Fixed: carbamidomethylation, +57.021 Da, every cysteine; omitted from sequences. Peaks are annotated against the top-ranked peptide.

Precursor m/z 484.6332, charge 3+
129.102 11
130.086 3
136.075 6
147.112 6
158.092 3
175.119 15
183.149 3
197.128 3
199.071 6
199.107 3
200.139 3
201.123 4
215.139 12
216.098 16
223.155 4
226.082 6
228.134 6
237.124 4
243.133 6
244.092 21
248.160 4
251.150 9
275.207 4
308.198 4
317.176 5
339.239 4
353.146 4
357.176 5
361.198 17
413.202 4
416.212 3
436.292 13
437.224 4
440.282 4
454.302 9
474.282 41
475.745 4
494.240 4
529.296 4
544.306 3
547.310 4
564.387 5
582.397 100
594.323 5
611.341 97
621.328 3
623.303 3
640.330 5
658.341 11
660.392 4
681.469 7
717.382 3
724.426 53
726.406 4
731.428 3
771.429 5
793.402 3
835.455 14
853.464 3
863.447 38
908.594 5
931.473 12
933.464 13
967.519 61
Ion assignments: y1 +K 147.112; y2 +K 275.207; y5 +PPL 582.397; y6 +V 681.469; y8 +NL 908.594; b2 +LE 243.133; b5 +STI 544.306; b6 +N 658.341; b7 +L 771.429; y1-H2O 129.102; y1-NH3 130.086; b4-H2O 413.202; b6-H2O 640.330; b8-NH3 853.464; a2 215.139; PPL internal 308.198; PLK internal 339.239; STIN internal 416.212; PPLK internal 436.292
Putative peptide: LESTINLVPPLKK
Assignment confidence: high, 99%
Other possibilities: -
Modified residues: none
Mass error: +1.3 ppm
Explained intensity: 28%
Protein: Serpin domain-containing protein (g.22557, A0A1B6GCU3)
Observed mass: 1450.878 Da
Probably co-isolated: AGDLHIWR, charge 2, m/z 484.26; its peaks: y1 175.119; b3 244.092; b4 357.176; y2 361.198; y3 474.282; b5 494.240; y4 611.341; y5 724.426; b7 793.402

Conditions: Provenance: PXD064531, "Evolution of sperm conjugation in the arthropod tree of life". Recorded for this sample: organism: Cuerna striata; material: spermatostyles (pooled from several males); extract: SDS-PAGE gel slice, in-gel tryptic digest; fraction: gel slice 3. The proteins were cleaved with trypsin. Data acquired on Orbitrap Fusion Lumos.